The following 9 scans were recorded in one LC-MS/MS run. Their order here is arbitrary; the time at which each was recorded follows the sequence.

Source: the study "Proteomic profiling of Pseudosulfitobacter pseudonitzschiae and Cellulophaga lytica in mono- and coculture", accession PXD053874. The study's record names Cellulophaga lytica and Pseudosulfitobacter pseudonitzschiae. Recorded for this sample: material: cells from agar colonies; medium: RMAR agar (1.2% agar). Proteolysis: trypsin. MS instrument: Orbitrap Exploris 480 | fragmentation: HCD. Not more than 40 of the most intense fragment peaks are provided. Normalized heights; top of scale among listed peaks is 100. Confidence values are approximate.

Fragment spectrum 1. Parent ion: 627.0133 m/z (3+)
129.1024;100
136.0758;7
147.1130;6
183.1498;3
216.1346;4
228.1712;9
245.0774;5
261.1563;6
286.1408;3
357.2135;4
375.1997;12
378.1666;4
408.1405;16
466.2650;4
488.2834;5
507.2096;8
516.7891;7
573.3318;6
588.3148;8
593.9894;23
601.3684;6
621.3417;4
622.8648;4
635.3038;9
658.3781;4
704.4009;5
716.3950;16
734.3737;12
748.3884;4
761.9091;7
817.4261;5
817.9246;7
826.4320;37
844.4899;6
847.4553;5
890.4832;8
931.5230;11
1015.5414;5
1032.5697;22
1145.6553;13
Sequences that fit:
1) VKEDYVITSKDLINNK (near certain)
Peak assignments:
129.1024 y1-H2O
136.0758 Y immonium
147.1130 y1
216.1346 int SK
228.1712 b2
245.0774 int ED
261.1563 y2
357.2135 b3
375.1997 y3
378.1666 int DYV
408.1405 int EDY
466.2650 y8^2
488.2834 y4
507.2096 int EDYV
516.7891 y9^2
573.3318 y10^2
593.9894 y15^3
601.3684 y5
621.3417 parent-NH3^3
622.8648 y11^2
635.3038 b5
704.4009 y12^2
716.3950 y6
734.3737 b6
761.9091 y13^2
817.4261 y14-H2O^2
817.9246 y14-NH3^2
826.4320 y14^2
844.4899 y7
847.4553 b7
890.4832 y15^2
931.5230 y8
1015.5414 y9-NH3
1032.5697 y9
1145.6553 y10
Recorded at 22.7 min

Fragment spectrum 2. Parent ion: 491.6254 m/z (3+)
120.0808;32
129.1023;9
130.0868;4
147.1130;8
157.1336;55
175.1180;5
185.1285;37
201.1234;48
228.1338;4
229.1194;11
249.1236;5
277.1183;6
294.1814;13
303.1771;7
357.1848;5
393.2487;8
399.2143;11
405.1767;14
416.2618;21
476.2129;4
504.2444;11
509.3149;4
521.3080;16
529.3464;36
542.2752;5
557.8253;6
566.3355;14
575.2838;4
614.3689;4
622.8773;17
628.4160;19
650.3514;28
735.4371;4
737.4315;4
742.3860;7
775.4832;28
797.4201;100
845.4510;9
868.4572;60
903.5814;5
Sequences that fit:
1) DLINNKFVLLQR (near certain)
Peak assignments:
120.0808 F immonium
175.1180 y1
201.1234 a2
229.1194 b2
303.1771 y2
416.2618 y3
509.3149 y8^2
529.3464 y4
557.8253 y9-NH3^2
566.3355 y9^2
614.3689 y10-NH3^2
622.8773 y10^2
628.4160 y5
775.4832 y6
845.4510 b7
903.5814 y7
Recorded at 33.2 min

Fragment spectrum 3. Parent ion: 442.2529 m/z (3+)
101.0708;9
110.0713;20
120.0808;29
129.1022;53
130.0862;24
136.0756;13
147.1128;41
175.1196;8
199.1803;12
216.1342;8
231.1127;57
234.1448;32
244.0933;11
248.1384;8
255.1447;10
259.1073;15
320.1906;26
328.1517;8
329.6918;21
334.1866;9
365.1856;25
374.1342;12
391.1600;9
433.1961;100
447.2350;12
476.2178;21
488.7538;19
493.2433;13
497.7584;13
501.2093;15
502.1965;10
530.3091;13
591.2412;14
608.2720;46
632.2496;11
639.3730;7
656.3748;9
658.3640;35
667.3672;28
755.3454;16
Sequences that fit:
1) YRPIHPETIAK (near certain)
Peak assignments:
110.0713 H immonium
129.1022 y1-H2O
130.0862 y1-NH3
136.0756 Y immonium
147.1128 y1
328.1517 int PET
329.6918 y6^2
334.1866 b5^2
447.2350 b7^2
488.7538 b8-H2O^2
497.7584 b8^2
530.3091 b4
639.3730 a5
667.3672 b5
Looks chimeric with: QFDQMSK (2+), giving y2 234.1448, y3 365.1856, b3 391.1600, y4 493.2433, y5 608.2720
Recorded at 12.8 min

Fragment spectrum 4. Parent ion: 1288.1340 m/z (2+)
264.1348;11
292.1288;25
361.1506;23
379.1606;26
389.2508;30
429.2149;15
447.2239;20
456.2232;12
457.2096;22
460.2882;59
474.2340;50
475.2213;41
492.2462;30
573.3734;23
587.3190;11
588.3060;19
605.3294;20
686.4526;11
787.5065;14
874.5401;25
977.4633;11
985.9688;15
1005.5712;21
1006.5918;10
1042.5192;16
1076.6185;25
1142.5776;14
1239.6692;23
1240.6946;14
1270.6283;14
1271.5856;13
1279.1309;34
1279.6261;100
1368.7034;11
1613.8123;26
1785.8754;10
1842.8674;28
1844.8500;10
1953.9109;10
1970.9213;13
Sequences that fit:
1) QYSIIQGGDGGMEYAMSTLIAGGKK (near certain)
Peak assignments:
264.1348 a2
292.1288 b2
361.1506 b3-H2O
379.1606 b3
389.2508 y4
460.2882 y5
474.2340 b4-H2O
475.2213 b4-NH3
492.2462 b4
573.3734 y6
587.3190 b5-H2O
588.3060 b5-NH3
605.3294 b5
686.4526 y7
787.5065 y8
874.5401 y9
977.4633 y20-NH3^2
985.9688 y20^2
1005.5712 y10
1042.5192 y21^2
1076.6185 y11
1142.5776 y23^2
1239.6692 y12
1279.1309 parent-H2O^2
1279.6261 parent-NH3^2
1368.7034 y13
1613.8123 y16
1785.8754 y18
1842.8674 y19
1953.9109 y20-NH3
1970.9213 y20
Recorded at 41.4 min

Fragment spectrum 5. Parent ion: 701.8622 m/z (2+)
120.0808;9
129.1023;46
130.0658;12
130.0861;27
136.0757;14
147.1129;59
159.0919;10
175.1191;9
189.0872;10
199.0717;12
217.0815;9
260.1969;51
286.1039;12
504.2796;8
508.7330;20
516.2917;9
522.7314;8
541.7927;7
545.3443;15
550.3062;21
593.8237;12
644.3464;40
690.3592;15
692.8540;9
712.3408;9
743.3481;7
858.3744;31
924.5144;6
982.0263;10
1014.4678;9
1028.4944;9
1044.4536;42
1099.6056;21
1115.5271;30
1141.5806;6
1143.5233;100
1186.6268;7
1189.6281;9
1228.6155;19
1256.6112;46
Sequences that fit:
1) DTSPWRDWVIK (near certain)
Peak assignments:
129.1023 y1-H2O
130.0861 y1-NH3
147.1129 y1
159.0919 W immonium
189.0872 a2
199.0717 b2-H2O
217.0815 b2
260.1969 y2
286.1039 b3-H2O
522.7314 b8^2
541.7927 y8-NH3^2
545.3443 y4
550.3062 y8^2
593.8237 y9^2
644.3464 y10^2
692.8540 parent-H2O^2
743.3481 b6
858.3744 b7
1044.4536 b8
1099.6056 y8
1115.5271 a9
1143.5233 b9
1186.6268 y9
1228.6155 a10
1256.6112 b10
Recorded at 35.1 min

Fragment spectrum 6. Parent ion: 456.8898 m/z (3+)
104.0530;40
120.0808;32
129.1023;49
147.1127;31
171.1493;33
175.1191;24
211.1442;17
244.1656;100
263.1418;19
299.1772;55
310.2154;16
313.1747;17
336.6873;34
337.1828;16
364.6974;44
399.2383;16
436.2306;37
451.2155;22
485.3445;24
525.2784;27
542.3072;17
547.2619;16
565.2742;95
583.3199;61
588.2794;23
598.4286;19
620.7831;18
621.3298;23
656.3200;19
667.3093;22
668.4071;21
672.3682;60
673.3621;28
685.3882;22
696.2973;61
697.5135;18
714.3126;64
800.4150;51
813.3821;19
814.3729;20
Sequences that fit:
1) KRQEMMENFR (near certain)
Peak assignments:
104.0530 M immonium
120.0808 F immonium
175.1191 y1
263.1418 b4-NH3^2
436.2306 y3
451.2155 parent-NH3^3
525.2784 b4-NH3
542.3072 b4
547.2619 y4-H2O
565.2742 y4
620.7831 y9^2
656.3200 b5-NH3
Recorded at 14.2 min

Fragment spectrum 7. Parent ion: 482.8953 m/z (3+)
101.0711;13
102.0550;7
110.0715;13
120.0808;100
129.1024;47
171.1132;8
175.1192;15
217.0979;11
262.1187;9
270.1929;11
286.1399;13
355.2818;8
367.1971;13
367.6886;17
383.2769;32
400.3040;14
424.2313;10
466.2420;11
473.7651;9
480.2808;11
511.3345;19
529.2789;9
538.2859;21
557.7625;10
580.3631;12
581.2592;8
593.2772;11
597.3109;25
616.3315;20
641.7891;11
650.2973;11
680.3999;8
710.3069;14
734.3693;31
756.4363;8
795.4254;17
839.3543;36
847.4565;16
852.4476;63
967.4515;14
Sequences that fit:
1) FNAFKEEDQYR (near certain)
Peak assignments:
101.0711 Q immonium
102.0550 E immonium
120.0808 F immonium
175.1192 y1
262.1187 b2
466.2420 y3
557.7625 y8^2
581.2592 y4
593.2772 y9^2
641.7891 y10-NH3^2
650.2973 y10^2
710.3069 y5
839.3543 y6
967.4515 y7
Looks chimeric with: RIIQSTGVEVIHLGHDR (4+), giving b2 270.1929, b3 383.2769, b4 511.3345, y5 597.3109, y6 734.3693, b7 756.4363, y7 847.4565
Recorded at 21.1 min

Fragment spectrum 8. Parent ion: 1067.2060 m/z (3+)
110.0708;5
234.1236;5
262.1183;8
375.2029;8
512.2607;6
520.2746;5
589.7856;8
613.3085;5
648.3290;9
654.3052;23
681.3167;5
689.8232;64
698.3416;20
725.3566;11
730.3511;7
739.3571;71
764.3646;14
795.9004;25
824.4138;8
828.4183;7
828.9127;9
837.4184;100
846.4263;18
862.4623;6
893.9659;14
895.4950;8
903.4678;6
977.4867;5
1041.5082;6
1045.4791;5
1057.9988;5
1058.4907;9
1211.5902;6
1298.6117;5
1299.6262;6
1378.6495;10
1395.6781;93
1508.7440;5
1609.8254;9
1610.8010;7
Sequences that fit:
1) NFIHTGEELHEAVITIPSSFDTIQSNATK (near certain)
Peak assignments:
110.0708 H immonium
234.1236 a2
262.1183 b2
375.2029 b3
512.2607 b4
520.2746 y5
589.7856 b10^2
613.3085 b5
648.3290 y6
654.3052 b11^2
681.3167 b12-NH3^2
689.8232 b12^2
698.3416 y13^2
730.3511 b13-H2O^2
739.3571 b13^2
795.9004 b14^2
837.4184 b15-H2O^2
846.4263 b15^2
862.4623 y8
893.9659 b16-H2O^2
977.4867 y9
1041.5082 b9
1211.5902 y11
1298.6117 y12
1299.6262 y12 iso1
1378.6495 b12
1395.6781 y13
1508.7440 y14
1609.8254 y15
Recorded at 37.1 min

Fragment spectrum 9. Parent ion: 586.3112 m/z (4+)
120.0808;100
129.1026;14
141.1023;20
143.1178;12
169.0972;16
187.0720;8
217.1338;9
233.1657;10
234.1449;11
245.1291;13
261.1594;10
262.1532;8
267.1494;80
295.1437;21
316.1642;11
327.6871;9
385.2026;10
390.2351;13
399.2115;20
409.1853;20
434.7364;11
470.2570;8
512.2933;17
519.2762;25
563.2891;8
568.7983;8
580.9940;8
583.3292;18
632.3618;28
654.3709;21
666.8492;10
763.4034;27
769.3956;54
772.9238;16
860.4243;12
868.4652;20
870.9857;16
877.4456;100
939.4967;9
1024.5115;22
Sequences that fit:
1) APFIVFKDADIDAAVDAALHSR (near certain)
Peak assignments:
120.0808 F immonium
141.1023 a2
169.0972 b2
187.0720 int DA
233.1657 int FI-CO
245.1291 y2-NH3
261.1594 int FI
262.1532 y2
316.1642 b3
327.6871 y6^2
385.2026 y7^2
399.2115 y3
434.7364 y8^2
470.2570 y9^2
512.2933 y4
563.2891 y11^2
583.3292 y5
654.3709 y6
666.8492 b12^2
769.3956 y7
868.4652 y8
939.4967 y9
Recorded at 43.8 min